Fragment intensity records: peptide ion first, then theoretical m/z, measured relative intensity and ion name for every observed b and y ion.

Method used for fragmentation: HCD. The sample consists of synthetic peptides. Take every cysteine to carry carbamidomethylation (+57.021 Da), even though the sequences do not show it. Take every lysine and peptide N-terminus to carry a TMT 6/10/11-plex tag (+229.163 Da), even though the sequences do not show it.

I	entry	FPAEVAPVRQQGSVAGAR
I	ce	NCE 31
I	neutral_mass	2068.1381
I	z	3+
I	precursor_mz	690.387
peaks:
175.119/0.120 y1
303.178/0.020 y3
374.215/0.020 y4
377.239/0.350 b1
545.328/0.020 b3
598.853/0.060 b9++
613.342/0.040 y12++
617.337/0.050 y7
648.860/0.040 y13++
662.882/0.020 b10++
674.371/0.210 b4
698.394/0.290 y14++
726.912/0.010 b11++
745.395/0.040 y8
755.422/0.020 b12++
762.916/0.020 y15++
773.440/0.070 b5
798.434/0.040 y16++
798.938/0.070 b13++
844.477/0.120 b6
846.961/1.000 y17++
848.473/0.080 b14++
873.454/0.070 y9
883.991/0.060 b15++
912.502/0.090 b16++
948.020/0.130 b17++
1040.598/0.010 b8

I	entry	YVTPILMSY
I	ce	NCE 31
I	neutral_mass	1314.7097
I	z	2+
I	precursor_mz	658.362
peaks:
182.081/0.250 y1
269.113/0.290 y2
400.154/0.040 y3
492.302/0.140 b2
593.350/0.420 b3
803.486/1.000 b5
916.570/0.910 b6
923.491/0.050 y8
1047.611/0.150 b7
1134.643/0.060 b8

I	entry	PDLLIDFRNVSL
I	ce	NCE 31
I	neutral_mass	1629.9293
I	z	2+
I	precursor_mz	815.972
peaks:
219.134/0.020 y2
442.250/0.400 b2
555.334/0.080 b3
588.346/0.020 y5
600.353/0.090 b8++
657.374/0.060 b9++
668.418/0.110 b4
706.909/0.070 b10++
735.415/1.000 y6
750.425/0.070 b11++
781.502/0.100 b5
850.442/0.040 y7
896.529/0.730 b6
963.526/0.040 y8
1043.597/0.020 b7
1076.610/0.050 y9
1189.694/0.130 y10
1304.721/0.010 y11

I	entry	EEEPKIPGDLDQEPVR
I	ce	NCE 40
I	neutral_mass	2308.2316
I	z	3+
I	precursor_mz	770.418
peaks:
175.119/0.480 y1
274.187/0.020 y2
359.213/0.290 b1
371.240/0.640 y3
488.255/0.400 b2
500.283/0.070 y4
536.308/0.850 b5++
563.280/0.020 y10++
592.850/0.460 b6++
617.298/0.590 b3
628.341/1.000 y5
641.376/0.020 b7++
669.887/0.030 b8++
714.351/0.070 b4
727.401/0.380 b9++
743.368/0.070 y6
783.943/0.040 b10++
841.456/0.370 b11++
846.978/0.200 y13++
856.452/0.580 y7
905.485/0.090 b12++
911.499/0.030 y14++
970.007/0.080 b13++
971.479/0.060 y8
976.020/0.030 y15++
1018.533/0.010 b14++
1068.067/0.040 b15++
1071.609/0.080 b5
1125.553/0.900 y10
1184.693/0.040 b6
1238.638/0.110 y11
1692.948/0.010 y13